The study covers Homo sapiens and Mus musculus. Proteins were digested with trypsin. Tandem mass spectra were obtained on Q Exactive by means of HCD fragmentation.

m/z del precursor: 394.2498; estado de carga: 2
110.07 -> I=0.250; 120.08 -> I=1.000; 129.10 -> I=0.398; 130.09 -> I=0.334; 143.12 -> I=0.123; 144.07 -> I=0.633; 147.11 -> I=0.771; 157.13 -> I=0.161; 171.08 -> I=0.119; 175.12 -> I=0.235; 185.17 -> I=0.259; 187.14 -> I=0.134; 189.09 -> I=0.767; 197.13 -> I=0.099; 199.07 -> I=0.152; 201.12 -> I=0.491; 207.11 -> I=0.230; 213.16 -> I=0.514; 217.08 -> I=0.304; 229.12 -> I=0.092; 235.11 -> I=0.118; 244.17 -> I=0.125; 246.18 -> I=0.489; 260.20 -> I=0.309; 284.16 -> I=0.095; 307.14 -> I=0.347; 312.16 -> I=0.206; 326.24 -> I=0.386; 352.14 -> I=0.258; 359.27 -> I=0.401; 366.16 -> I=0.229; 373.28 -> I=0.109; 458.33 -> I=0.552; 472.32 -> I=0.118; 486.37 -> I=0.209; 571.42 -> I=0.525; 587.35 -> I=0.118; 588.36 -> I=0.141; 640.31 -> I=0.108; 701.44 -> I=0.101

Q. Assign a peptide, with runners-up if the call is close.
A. SEIVVLK
Confidence: high, 99%
Not ruled out: none

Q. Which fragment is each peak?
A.
129.10	y1-18
130.09	y1-17
147.11	y1
189.09	a2
199.07	b2-18
217.08	b2
260.20	y2
312.16	b3-18
359.27	y3
458.33	y4
571.42	y5

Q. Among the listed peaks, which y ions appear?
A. y1, y2, y3, y4 and y5.

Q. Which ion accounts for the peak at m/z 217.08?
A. The ion b2 accounts for m/z 217.08: the first 2 residues (SE), charge 1+.

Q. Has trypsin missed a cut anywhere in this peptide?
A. None.

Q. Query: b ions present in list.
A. b2.